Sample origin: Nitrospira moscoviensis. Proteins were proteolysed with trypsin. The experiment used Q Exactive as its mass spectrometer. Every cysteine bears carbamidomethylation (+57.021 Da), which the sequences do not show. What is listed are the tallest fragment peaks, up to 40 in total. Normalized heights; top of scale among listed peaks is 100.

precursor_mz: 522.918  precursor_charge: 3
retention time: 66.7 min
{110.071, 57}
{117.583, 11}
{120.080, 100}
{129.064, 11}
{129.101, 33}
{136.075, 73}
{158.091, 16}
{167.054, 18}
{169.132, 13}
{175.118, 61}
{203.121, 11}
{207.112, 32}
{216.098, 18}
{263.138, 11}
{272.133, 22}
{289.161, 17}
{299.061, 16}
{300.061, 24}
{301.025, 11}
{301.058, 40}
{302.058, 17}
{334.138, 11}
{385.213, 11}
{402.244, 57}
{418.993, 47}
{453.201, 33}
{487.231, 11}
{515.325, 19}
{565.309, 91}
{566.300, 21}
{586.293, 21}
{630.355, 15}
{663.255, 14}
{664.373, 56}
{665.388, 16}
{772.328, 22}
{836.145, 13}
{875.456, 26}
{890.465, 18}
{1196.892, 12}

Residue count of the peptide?
The peptide is 12 residues long.

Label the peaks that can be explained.
175.118 y1 | 289.161 y2 | 402.244 y3 | 565.309 y4 | 664.373 y5 | 772.328 b6 | 158.091 y1-NH3 | 272.133 y2-NH3 | 263.138 internal-VY | 120.080 imm F | 136.075 imm Y

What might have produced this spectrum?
{"M[Oxidation]KDYFAMVYLNR": "very likely", "MKDYFAM[Oxidation]VYLNR": "long shot"}
Same sequence; the site is what is uncertain.

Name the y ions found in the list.
y1, y2, y3, y4 and y5.